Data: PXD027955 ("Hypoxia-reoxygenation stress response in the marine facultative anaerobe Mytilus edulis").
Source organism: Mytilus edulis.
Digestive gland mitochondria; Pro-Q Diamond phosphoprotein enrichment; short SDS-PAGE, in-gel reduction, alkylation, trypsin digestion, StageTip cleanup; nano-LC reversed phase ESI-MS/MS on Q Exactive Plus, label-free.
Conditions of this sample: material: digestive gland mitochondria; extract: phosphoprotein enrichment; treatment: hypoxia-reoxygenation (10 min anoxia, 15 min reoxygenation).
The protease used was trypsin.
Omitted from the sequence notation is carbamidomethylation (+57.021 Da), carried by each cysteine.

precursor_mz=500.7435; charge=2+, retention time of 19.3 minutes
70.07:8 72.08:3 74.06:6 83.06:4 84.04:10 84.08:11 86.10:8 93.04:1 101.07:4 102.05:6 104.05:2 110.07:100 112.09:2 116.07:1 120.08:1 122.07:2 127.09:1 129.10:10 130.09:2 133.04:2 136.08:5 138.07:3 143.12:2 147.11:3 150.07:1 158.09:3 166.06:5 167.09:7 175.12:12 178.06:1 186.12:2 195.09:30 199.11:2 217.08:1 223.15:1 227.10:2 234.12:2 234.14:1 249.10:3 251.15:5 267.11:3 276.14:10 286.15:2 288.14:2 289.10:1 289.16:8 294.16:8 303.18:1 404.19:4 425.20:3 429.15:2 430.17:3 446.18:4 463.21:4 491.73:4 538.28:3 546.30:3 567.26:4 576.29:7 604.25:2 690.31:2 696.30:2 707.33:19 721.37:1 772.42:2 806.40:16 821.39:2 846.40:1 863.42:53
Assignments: 110.07 [imm. H]; 863.42 [y7]; 195.09 [b2]; 707.33 [y5]; 806.40 [y6]; 175.12 [y1]; 276.14 [b3-H2O]; 84.04 [imm. Q-NH3]; 86.10 [imm. L/I]; 294.16 [b3]; 167.09 [a2]; 576.29 [y4]; 446.18 [y3-NH3]; 101.07 [imm. Q]; 463.21 [y3]; 491.73 [prec-H2O²⁺]; 72.08 [imm. V]; 425.20 [b4]; 158.09 [y1-NH3]; 538.28 [b5]; 112.09 [imm. R-NH3]; 286.15 [y2-NH3]; 288.14 [GVM internal]; 104.05 [imm. M]; 133.04 [imm. C(cam)]; 846.40 [y7-NH3]; 289.10 [CQ internal]; 303.18 [y2]
Ranked matches: {"HGVMLCQR": "99%"}
Modified residues: only the fixed ones | Molecular formula: C40H69N15O11S2 | Share of listed intensity explained: 71% | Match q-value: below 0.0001 | Protein: K16330 (MEDL_6946, A0A8S3QAM9) | Position in protein: 523-530 | Observed mass: 999.472 Da | Order taken from the database: none